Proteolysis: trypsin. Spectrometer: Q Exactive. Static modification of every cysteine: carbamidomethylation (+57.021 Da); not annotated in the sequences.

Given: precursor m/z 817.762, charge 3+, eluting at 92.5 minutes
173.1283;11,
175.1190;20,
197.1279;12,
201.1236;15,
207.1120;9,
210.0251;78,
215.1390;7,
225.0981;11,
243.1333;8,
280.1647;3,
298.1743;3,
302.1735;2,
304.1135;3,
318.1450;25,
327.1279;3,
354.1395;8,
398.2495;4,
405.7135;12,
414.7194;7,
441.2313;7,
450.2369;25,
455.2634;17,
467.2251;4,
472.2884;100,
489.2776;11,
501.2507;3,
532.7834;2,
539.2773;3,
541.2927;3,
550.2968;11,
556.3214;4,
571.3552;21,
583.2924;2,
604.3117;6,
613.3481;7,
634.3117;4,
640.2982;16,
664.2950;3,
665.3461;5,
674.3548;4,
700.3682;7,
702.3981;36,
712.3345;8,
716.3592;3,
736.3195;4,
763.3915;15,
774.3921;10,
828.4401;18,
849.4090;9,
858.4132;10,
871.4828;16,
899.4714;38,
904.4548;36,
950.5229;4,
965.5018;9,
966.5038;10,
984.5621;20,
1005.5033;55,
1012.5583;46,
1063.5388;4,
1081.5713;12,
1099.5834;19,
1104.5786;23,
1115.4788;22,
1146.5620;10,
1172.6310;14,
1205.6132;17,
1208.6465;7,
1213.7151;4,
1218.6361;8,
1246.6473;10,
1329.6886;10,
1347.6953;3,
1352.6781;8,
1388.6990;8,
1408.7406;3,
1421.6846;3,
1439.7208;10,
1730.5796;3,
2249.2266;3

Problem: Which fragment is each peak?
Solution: 175.1190 [y1 +R] | 472.2884 [y4 +PSI] | 571.3552 [y5 +V] | 702.3981 [y6 +M] | 904.4548 [y8 +SD] | 1005.5033 [y9 +T] | 1104.5786 [y10 +V] | 1205.6132 [y11 +T] | 1352.6781 [y12 +F] | 1439.7208 [y13 +S] | 398.2495 [b3 +RLQ] | 556.3214 [b5 +GT] | 613.3481 [b6 +G] | 700.3682 [b7 +S] | 828.4401 [b8 +Q] | 414.7194 [b8^2] | 899.4714 [b9 +A] | 450.2369 [b9^2] | 1012.5583 [b10 +I] | 1099.5834 [b11 +S] | 550.2968 [b11^2] | 1246.6473 [b12 +F] | 1347.6953 [b13 +T] | 674.3548 [b13^2] | 455.2634 [y4-17] | 298.1743 [b6-18^2] | 405.7135 [b8-18^2] | 441.2313 [b9-18^2] | 1081.5713 [b11-18] | 541.2927 [b11-18^2] | 1329.6886 [b13-18] | 665.3461 [b13-18^2] | 984.5621 [a10] | 173.1283 [internal IS-28] | 197.1279 [internal VP] | 201.1236 [internal IS] | 302.1735 [internal TVT] | 304.1135 [internal TSD]

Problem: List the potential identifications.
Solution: RLQGTGSQAISFTVTSDMVPSIR
Confidence in the match: near certain, 99%
Competing matches: none

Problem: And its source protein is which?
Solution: Complement C5 isoform X1 (c5, A0A1S3PRG9), residues 521 to 543.

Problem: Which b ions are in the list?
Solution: b3, b5, b6, b7, b8, b9, b10, b11, b12 and b13.

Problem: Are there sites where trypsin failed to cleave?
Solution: Yes, 1: after R1.

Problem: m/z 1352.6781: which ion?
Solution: What appears at m/z 1352.6781 is y12, namely the last 12 residues (FTVTSDMVPSIR), charge 1+.